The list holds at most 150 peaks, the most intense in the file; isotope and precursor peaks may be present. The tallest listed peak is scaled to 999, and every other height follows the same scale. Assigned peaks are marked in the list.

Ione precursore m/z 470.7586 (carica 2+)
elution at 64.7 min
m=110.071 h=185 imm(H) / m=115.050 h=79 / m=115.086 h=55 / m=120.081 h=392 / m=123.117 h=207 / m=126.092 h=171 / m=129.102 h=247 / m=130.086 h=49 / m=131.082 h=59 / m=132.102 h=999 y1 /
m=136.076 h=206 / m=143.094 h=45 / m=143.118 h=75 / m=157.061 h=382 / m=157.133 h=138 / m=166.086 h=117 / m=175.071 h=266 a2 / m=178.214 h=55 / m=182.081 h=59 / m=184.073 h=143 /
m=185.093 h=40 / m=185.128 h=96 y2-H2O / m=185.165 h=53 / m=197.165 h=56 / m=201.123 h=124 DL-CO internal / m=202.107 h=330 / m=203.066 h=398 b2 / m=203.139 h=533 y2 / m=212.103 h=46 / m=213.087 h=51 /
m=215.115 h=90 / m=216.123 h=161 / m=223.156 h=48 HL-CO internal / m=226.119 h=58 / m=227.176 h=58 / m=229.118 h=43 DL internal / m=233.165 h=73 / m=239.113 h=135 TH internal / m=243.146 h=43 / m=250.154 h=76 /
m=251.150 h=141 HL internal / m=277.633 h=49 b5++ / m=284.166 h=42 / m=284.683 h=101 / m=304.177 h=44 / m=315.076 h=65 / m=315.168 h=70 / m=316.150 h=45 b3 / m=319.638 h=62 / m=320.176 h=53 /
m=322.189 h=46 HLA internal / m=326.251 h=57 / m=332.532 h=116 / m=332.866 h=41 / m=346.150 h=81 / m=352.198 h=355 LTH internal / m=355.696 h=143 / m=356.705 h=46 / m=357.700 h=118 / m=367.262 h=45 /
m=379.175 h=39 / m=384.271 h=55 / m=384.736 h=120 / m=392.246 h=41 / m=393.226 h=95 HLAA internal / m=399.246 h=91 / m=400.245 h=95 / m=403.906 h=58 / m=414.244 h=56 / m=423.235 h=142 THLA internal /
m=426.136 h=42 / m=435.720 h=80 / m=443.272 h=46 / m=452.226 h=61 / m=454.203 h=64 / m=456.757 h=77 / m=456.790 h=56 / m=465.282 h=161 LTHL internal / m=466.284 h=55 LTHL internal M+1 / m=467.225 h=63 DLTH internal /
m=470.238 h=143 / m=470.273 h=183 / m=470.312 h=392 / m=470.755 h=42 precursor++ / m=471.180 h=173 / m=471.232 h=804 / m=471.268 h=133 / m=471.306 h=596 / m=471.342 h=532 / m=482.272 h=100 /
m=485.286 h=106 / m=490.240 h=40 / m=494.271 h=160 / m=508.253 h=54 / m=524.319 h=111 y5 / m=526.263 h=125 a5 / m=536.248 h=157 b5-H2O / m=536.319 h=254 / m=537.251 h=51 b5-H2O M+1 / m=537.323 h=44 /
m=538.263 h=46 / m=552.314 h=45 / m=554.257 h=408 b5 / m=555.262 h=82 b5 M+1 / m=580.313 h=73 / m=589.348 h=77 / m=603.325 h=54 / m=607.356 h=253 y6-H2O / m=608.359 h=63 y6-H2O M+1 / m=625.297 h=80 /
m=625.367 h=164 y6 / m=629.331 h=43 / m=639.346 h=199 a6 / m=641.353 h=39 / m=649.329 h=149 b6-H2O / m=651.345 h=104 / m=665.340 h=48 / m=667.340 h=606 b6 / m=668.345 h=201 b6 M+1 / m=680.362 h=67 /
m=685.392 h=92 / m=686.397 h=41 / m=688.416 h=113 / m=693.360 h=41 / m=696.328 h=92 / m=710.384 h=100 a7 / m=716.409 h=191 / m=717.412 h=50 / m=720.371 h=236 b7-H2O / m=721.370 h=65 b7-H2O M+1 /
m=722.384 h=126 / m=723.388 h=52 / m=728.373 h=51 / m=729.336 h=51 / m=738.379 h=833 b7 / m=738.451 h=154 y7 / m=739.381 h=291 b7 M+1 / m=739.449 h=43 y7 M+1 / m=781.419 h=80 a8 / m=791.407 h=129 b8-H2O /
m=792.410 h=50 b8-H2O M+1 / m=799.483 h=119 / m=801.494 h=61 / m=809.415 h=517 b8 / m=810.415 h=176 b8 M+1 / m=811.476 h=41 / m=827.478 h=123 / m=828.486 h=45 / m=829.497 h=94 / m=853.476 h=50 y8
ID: SDLTHLAAL
Estimated confidence: firm
Mods: none
Monoisotopic mass: 939.5025 Da
Intensity explained: 45%
Backbone bonds with an ion: 8 of 8
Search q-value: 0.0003
Residues whose order the peaks leave open: none

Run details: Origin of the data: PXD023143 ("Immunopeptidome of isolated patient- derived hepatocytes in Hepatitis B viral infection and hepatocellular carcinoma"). The material is from Homo sapiens. The workflow contained no protease digestion step. Instrument = Orbitrap Fusion Lumos; fragmentation = HCD.